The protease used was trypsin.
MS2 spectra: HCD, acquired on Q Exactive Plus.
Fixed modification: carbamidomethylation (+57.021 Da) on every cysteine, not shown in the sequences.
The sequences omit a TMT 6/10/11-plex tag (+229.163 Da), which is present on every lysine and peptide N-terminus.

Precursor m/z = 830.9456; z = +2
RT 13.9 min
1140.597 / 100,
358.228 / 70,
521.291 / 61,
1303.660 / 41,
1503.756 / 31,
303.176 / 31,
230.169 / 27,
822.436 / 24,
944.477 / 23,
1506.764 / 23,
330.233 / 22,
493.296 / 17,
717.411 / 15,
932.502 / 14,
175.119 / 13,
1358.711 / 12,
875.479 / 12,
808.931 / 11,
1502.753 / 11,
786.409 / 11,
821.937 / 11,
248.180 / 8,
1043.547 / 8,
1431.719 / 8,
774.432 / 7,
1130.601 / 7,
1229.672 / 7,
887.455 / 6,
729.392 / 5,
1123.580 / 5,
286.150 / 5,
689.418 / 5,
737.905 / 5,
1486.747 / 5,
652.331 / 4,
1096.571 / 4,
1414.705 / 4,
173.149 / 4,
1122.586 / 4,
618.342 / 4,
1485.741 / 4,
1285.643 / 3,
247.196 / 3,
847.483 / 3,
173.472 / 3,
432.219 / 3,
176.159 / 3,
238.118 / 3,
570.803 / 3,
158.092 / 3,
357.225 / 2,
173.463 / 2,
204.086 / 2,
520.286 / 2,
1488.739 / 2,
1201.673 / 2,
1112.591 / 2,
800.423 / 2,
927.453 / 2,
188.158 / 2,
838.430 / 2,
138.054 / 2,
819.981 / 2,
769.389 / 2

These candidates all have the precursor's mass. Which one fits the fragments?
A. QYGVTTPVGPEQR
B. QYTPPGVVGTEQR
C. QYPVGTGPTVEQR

C fits best.

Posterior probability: 99%
Peaks accounted for: 175.119 (y1) | 303.176 (y2) | 432.219 (y3) | 729.392 (y6) | 786.409 (y7) | 887.455 (y8) | 944.477 (y9) | 1043.547 (y10) | 1140.597 (y11) | 570.803 (y11(2+)) | 1303.660 (y12) | 652.331 (y12(2+)) | 358.228 (b1) | 521.291 (b2) | 618.342 (b3) | 717.411 (b4) | 774.432 (b5) | 875.479 (b6) | 932.502 (b7) | 1130.601 (b9) | 1229.672 (b10) | 1358.711 (b11) | 158.092 (y1-NH3) | 286.150 (y2-NH3) | 769.389 (y7-NH3) | 927.453 (y9-NH3) | 1122.586 (y11-H2O) | 1123.580 (y11-NH3) | 1285.643 (y12-H2O) | 1112.591 (b9-H2O) | 330.233 (a1) | 493.296 (a2) | 689.418 (a4) | 847.483 (a6) | 1201.673 (a10) | 821.937 (precursor-H2O(2+)) | 822.436 (precursor-NH3(2+)) | 230.169 (intact tag)